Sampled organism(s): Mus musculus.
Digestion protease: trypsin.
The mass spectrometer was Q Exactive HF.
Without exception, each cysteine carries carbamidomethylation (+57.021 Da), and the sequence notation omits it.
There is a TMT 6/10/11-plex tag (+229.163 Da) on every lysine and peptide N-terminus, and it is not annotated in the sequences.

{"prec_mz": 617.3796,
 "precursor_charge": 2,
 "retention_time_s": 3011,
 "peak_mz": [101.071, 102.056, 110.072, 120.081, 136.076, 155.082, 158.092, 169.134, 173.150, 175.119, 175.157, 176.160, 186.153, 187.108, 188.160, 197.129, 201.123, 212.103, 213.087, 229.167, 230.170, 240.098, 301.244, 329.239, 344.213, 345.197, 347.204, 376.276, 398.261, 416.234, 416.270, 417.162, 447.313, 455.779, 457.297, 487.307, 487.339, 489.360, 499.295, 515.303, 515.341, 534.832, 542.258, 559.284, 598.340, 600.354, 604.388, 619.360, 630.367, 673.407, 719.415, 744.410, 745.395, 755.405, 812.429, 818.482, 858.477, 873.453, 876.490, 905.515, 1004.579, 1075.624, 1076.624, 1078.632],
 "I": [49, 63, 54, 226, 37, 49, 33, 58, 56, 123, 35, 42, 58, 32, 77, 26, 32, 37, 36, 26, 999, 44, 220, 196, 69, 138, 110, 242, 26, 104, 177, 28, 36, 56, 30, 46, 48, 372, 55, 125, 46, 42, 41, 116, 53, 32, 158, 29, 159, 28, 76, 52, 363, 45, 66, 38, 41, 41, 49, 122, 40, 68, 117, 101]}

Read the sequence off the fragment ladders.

Precursor at m/z 617.3796 and 2+, hence neutral mass 1232.745 Da.

y-ion series, C-terminus onward, starting at 19.018 (water plus a proton):
y1 376.276: +357.258 = K(+229.16)
y2 489.360: +113.084 = L/I
y3 604.388: +115.028 = D
y4 719.415: +115.027 = D
y5 818.482: +99.067 = V
y6 905.515: +87.033 = S
Last y -> MH+ (whole peptide): 328.24 = V with the terminal +229.16

b ions read from the N-terminal end; the starting point is a proton (1.007):
b1 329.239: +328.232 = V with the terminal +229.16
b2 416.270: +87.031 = S
b3 515.341: +99.071 = V
b4 630.367: +115.026 = D
b5 745.395: +115.028 = D
b6 858.477: +113.082 = L/I
MH+ - H2O - last b ion: 357.26 = K(+229.16)

VSVDDLK matches; calculated mass 1232.738 Da. These steps cannot tell L from I.

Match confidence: high, 99%
Peak assignments: 376.276 -> y1; 489.360 -> y2; 604.388 -> y3; 719.415 -> y4; 818.482 -> y5; 905.515 -> y6; 329.239 -> b1; 416.270 -> b2; 515.341 -> b3; 630.367 -> b4; 745.395 -> b5; 858.477 -> b6; 398.261 -> b2-H2O; 301.244 -> a1; 417.162 -> internal SVDD; 230.170 -> cleaved tag